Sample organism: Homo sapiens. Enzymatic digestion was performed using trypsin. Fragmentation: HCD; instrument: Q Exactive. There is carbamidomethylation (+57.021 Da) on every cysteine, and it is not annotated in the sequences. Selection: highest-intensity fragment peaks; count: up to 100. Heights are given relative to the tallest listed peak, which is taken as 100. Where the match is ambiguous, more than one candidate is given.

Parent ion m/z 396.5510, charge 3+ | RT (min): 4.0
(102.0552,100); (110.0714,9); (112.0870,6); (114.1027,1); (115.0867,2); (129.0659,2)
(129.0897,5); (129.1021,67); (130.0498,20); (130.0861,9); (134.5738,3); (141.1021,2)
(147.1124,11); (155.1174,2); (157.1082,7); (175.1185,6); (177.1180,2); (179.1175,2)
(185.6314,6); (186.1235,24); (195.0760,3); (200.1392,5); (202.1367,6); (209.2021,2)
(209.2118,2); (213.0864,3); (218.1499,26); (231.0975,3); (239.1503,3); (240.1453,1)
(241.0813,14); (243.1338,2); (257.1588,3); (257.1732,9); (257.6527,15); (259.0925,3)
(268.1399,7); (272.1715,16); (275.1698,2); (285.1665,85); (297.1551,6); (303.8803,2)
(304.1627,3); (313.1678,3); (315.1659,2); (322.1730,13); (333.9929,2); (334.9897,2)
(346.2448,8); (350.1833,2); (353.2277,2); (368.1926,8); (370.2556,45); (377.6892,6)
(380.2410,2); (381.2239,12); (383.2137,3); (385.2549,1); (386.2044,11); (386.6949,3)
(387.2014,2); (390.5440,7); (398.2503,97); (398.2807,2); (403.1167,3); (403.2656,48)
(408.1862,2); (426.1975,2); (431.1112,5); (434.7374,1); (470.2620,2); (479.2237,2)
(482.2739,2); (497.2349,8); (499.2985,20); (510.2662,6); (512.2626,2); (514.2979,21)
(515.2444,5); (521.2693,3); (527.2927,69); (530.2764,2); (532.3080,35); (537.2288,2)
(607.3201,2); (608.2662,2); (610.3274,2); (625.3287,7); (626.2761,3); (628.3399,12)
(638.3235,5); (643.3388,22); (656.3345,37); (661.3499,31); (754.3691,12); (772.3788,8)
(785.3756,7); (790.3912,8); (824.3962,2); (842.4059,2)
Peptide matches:
1. RQLEEEGKAK - confident, 99%
Precursor mass error: +0.5 ppm
Intensity explained: 83%
Bond coverage: 8 of 9
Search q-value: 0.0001
Species: Homo sapiens
Observed mass: 1186.631 Da
Order not fixed by the main ion series: R1-Q2
Assignments:
102.0552: Imm-E
112.0870: Imm-R-NH3
129.1021: y1-H2O
130.0861: y1-NH3
134.5738: b2-NH3²⁺
147.1124: y1
186.1235: internal-GK
200.1392: y2-H2O
202.1367: y4²⁺
218.1499: y2
231.0975: internal-EE-CO
241.0813: internal-EE-H2O
243.1338: internal-LE
257.1588: internal-GKA
257.1732: a2
257.6527: y5-H2O²⁺
259.0925: internal-EE
268.1399: b2-NH3
285.1665: b2
297.1551: internal-EGK-H2O
315.1659: internal-EGK
322.1730: y6-H2O²⁺
346.2448: y3
370.2556: a3
380.2410: b3-H2O
381.2239: b3-NH3
385.2549: y4-H2O
386.2044: internal-EGKA
386.6949: y7-H2O²⁺
390.5440: precursor-H2O³⁺
398.2503: b3
403.2656: y4
499.2985: a4
510.2662: b4-NH3
512.2626: b9-H2O²⁺
514.2979: y5-H2O
521.2693: b9²⁺
527.2927: b4
532.3080: y5
628.3399: a5
638.3235: b5-H2O
643.3388: y6-H2O
656.3345: b5
661.3499: y6
772.3788: y7-H2O
785.3756: b6
790.3912: y7
824.3962: b7-H2O
842.4059: b7